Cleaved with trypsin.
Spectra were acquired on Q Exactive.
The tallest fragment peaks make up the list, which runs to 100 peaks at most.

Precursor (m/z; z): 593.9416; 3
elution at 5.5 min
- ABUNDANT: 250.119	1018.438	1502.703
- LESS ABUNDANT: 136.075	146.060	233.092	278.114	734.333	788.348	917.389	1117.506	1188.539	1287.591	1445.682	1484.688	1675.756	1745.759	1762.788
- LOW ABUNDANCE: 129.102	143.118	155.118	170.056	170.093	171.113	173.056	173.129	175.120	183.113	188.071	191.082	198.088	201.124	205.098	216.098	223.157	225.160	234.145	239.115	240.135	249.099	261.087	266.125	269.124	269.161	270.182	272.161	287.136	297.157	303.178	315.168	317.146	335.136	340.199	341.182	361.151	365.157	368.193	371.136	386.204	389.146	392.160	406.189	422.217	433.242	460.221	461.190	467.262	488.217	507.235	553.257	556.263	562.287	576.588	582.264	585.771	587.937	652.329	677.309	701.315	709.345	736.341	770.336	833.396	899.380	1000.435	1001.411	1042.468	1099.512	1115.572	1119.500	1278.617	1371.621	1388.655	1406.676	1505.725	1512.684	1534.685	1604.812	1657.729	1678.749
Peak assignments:
- 175.120: y1 +R
- 303.178: y2 +Q
- 406.189: y3 +C
- 507.235: y4 +T
- 701.315: y6 +GH
- 788.348: y7 +S
- 917.389: y8 +E
- 1018.438: y9 +T
- 1117.506: y10 +V
- 1188.539: y11 +A
- 1388.655: y13 +TV
- 1445.682: y14 +G
- 1502.703: y15 +G
- 278.114: b2 +NY
- 335.136: b3 +G
- 392.160: b4 +G
- 770.336: y7-18
- 899.380: y8-18
- 1000.435: y9-18
- 1001.411: y9-17
- 585.771: y11-18^2
- 1484.688: y15-18
- 261.087: b2-17
- 1119.500: b12-17
- 250.119: a2
- 587.937: p-18^3
- 143.118: internal VA-28
- 171.113: internal VA
- 173.129: internal TV-28
- 183.113: internal TV-18
- 198.088: internal GGT-18
- 201.124: internal TV
- 216.098: internal GGT
- 239.115: internal HT
- 270.182: internal VAV
- 272.161: internal TVA
- 315.168: internal GGTV
- 136.075: immonium Y
Proposed sequence: NYGGTVAVTESGHTCQR, very high
Formula: C72H114N24O27S; Theoretical neutral mass: 1778.8006 Da; Precursor mass error: +1.3 ppm; Matched intensity: 64%; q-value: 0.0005; Precursor neutral mass: 1778.803 Da